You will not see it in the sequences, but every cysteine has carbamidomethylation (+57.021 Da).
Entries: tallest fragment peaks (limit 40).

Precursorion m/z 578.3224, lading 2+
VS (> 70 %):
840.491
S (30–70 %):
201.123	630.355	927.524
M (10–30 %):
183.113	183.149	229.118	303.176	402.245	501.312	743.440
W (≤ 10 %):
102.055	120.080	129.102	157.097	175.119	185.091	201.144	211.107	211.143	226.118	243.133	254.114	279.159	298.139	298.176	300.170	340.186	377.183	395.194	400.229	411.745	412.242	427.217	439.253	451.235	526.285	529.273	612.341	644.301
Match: EVSPLEVVGAR
Est. probability: 99%
Mods: none
Molecular formula: C50H86N14O17
Theoretical neutral mass: 1154.6295 Da
Precursor error: +0.6 ppm
Explained intensity: 91%
Cleavages seen: 8 of 10
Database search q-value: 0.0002
What each peak is:
y8: 840.491
y9: 927.524
y6: 630.355
a2: 201.123
y5: 501.312
y7: 743.440
y4: 402.245
y3: 303.176
internal PL-CO: 183.149
b2: 229.118
internal PL: 211.143
internal PLE: 340.186
b3-H2O: 298.139
b2-H2O: 211.107
internal SP: 185.091
y1: 175.119
internal VG: 157.097
internal PLEV: 439.253
y6-H2O: 612.341
internal SPLE: 427.217
b4-H2O: 395.194
internal SPL: 298.176
internal LE: 243.133
internal VG-CO: 129.102
y8-H2O^2 M+1: 412.242
y8-H2O^2: 411.745
b5: 526.285
a1: 102.055

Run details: The peptides result from digestion with trypsin. Spectrometer: Orbitrap Fusion Lumos.